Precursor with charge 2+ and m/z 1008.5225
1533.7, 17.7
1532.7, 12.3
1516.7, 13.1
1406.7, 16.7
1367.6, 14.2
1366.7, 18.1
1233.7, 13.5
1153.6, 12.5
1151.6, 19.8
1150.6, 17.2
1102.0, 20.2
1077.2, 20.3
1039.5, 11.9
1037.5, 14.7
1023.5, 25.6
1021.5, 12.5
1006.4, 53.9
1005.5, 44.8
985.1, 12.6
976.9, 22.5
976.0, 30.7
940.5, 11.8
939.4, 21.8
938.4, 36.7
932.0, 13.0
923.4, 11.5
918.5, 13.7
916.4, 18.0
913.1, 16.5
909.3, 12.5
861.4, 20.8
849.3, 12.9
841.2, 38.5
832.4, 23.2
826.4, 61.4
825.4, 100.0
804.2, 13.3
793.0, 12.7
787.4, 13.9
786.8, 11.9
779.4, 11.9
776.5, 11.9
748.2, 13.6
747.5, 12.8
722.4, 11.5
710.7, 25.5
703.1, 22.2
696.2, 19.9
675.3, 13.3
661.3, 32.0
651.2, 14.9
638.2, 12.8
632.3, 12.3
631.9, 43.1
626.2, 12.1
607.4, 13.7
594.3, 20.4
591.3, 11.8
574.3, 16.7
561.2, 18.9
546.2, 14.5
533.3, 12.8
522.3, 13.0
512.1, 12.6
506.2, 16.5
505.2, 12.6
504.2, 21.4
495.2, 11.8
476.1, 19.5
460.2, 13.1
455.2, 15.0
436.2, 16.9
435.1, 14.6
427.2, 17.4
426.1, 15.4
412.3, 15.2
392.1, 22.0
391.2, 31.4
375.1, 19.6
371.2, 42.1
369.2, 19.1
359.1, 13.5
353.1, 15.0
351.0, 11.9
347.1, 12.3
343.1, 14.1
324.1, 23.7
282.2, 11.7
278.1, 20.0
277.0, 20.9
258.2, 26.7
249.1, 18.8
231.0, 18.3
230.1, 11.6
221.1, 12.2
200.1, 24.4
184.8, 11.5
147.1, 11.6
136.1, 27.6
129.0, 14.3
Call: YINLM[+15.9949]NTLVLPSETTYK 0.99
Mods: oxidation on M5
Molecular formula: C91H146N20O29S
Protein: Glycosyl transferase, group 1 (Tery_1099, Q116W0)
Position in protein: 272-288
Order not shown by the fragments: Y1-I2, N6-T7, P11-E13, T14-Y16
Marked peaks:
m/z 147.1: y1
m/z 249.1: a2
m/z 277.0: b2
m/z 391.2: b3
m/z 495.2: y4-NH3
m/z 504.2: b4
m/z 512.1: y4
m/z 651.2: b5
m/z 748.2: b6-NH3
m/z 825.4: y7
m/z 826.4: y7 13C
m/z 849.3: b7-NH3
m/z 938.4: y8
m/z 939.4: y8 13C
m/z 1037.5: y9
m/z 1150.6: y10

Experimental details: The sample under study is from Trichodesmium erythraeum IMS101. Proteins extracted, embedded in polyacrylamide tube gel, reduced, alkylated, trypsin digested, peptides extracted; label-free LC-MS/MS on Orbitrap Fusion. Sample details: strain: IMS101. Peptides were generated by digestion with trypsin. What were the spectra measured on? Orbitrap Fusion. Fragment m/z values are accurate only to about 0.5.